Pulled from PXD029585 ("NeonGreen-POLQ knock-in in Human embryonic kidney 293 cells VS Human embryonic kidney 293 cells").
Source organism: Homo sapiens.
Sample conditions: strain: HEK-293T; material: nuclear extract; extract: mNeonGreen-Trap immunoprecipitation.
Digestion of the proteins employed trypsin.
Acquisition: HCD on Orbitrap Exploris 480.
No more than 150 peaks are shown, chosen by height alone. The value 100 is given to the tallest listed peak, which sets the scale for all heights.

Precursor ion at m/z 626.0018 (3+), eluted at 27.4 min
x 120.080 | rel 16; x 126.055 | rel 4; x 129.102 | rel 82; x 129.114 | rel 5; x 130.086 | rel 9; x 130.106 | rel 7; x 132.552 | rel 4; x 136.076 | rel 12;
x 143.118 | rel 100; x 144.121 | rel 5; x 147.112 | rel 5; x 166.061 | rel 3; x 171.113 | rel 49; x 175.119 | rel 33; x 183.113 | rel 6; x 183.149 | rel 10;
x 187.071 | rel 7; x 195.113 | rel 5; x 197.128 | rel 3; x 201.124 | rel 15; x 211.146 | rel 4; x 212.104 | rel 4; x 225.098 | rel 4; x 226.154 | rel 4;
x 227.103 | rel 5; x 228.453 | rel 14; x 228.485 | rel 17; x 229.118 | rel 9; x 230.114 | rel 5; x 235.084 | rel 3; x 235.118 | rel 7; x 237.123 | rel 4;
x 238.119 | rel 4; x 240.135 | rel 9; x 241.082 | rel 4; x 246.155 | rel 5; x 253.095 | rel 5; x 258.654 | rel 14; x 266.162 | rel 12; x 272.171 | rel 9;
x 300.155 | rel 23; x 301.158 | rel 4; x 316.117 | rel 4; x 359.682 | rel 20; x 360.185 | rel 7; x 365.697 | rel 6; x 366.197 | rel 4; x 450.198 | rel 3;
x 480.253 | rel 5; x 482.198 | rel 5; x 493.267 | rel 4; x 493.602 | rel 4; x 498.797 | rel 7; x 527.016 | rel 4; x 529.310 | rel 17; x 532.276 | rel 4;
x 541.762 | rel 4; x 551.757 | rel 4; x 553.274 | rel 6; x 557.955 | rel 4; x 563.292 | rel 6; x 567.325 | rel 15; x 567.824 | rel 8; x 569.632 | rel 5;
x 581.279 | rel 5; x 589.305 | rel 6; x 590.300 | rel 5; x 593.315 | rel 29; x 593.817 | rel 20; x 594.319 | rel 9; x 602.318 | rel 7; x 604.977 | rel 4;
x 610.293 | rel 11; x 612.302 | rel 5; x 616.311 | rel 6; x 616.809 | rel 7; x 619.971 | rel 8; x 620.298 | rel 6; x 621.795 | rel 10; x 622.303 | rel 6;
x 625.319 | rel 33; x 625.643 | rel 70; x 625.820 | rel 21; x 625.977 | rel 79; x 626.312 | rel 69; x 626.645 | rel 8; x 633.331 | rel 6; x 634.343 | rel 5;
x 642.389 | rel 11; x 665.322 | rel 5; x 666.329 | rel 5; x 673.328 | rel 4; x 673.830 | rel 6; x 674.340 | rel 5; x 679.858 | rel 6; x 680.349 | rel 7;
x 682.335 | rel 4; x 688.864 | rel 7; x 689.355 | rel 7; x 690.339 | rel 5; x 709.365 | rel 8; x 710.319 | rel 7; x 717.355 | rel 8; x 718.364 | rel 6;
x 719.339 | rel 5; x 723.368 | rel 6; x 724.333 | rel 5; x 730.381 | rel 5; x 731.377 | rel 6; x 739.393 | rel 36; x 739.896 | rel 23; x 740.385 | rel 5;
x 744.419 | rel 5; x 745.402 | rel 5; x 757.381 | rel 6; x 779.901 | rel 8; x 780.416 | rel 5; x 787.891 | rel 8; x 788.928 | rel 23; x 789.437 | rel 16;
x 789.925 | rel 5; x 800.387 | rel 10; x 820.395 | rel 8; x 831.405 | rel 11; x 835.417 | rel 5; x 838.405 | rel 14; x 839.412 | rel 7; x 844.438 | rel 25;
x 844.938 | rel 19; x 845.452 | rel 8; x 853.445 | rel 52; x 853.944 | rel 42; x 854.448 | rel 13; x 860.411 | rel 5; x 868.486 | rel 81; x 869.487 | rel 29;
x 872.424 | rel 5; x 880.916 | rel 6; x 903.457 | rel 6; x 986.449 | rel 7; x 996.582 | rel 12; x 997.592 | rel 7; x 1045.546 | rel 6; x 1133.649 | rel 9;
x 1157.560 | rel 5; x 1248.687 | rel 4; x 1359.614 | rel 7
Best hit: AVEVTQDHKPELPKER
P(correct): 0.99
Modifications: none
Molecular formula: C81H134N24O27
Bond coverage: 11 of 15
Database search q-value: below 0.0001
Protein match: Protein phosphatase 1D (PPM1D, O15297)
Location: 210-225
Taxon: Homo sapiens
Fragment assignments:
ion	m/z
y(1) +R	175.119
y(4) +PKE	529.310
y(5) +L	642.389
y(7) +PE	868.486
y(8) +K	996.582
y(8)(2+)	498.797
y(9) +H	1133.649
y(9)(2+)	567.325
y(10) +D	1248.687
y(11)(2+) +Q	688.864
y(12)(2+) +T	739.393
y(13)(2+) +V	788.928
y(14)(2+) +E	853.445
b(2) +AV	171.113
b(3) +E	300.155
y(11)-H2O(2+)	679.858
y(11)-NH3(2+)	680.349
y(12)-H2O(2+)	730.381
y(13)-NH3(2+)	780.416
y(14)-H2O(2+)	844.438
a(2)	143.118
int. VT-H2O	183.113
int. LP-CO	183.149
int. VT	201.124
int. LP	211.146
int. TQ-H2O	212.104
int. DH-CO	225.098
int. KP	226.154
int. PE	227.103
int. VE	229.118
int. TQ	230.114
int. DH	253.095
int. HK	266.162
int. TQDH	482.198
Imm-R	129.114
a(2) 13C	144.121
b(3) 13C	301.158
y(9)(2+) 13C	567.824
y(12)(2+) 13C	739.896
y(14)-H2O(2+) 13C	844.938
y(14)(2+) 13C	853.944
y(14)(2+) 13C2	854.448
y(7) 13C	869.487
y(8) 13C	997.592